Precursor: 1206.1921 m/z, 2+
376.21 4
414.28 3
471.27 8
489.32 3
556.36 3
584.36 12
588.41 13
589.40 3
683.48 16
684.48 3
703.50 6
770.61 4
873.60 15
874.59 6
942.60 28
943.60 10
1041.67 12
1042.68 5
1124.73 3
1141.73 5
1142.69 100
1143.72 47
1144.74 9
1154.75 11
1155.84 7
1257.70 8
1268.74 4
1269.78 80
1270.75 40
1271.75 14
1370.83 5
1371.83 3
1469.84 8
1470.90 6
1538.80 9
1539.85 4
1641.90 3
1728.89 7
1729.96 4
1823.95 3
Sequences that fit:
1. [TMT6plex]-ALGLVSGDVLDPGDAVDVLK[TMT6plex] (0.99)
Mods: a TMT 6/10/11-plex tag on the N-terminus and a TMT 6/10/11-plex tag on K20 | Theoretical neutral mass: 2410.3725 Da | Precursor mass error: -1.2 ppm | Backbone bonds with an ion: 14 of 19 | Organism: Pelagomonas calceolata | Observed mass: 2410.370 Da
Ions assigned:
376.21 4 y1
414.28 3 b2
471.27 8 b3
489.32 3 y2
556.36 3 a4
584.36 12 b4
588.41 13 y3
589.40 3 y3 isotope
683.48 16 b5
684.48 3 b5 isotope
703.50 6 y4
770.61 4 b6
873.60 15 y6
874.59 6 y6 isotope
942.60 28 b8
943.60 10 b8 isotope
1041.67 12 b9
1042.68 5 b9 isotope
1124.73 3 y9-H2O
1141.73 5 n/a
1142.69 100 y9
1143.72 47 y9 isotope
1144.74 9 n/a
1154.75 11 b10
1155.84 7 b10 isotope
1257.70 8 y10
1268.74 4 n/a
1269.78 80 b11
1270.75 40 b11 isotope
1271.75 14 n/a
1370.83 5 y11
1371.83 3 y11 isotope
1469.84 8 y12
1470.90 6 y12 isotope
1538.80 9 b14
1539.85 4 b14 isotope
1641.90 3 y14
1728.89 7 y15
1729.96 4 y15 isotope
1823.95 3 b17

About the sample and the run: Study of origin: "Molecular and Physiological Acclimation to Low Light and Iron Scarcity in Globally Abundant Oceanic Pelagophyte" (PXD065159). The analysed material came from Pelagomonas calceolata. Proteolytic enzyme: trypsin. Recorded with CID fragmentation (instrument: LTQ Orbitrap Velos). Fragment masses are of low resolution, good to about 0.5 m/z.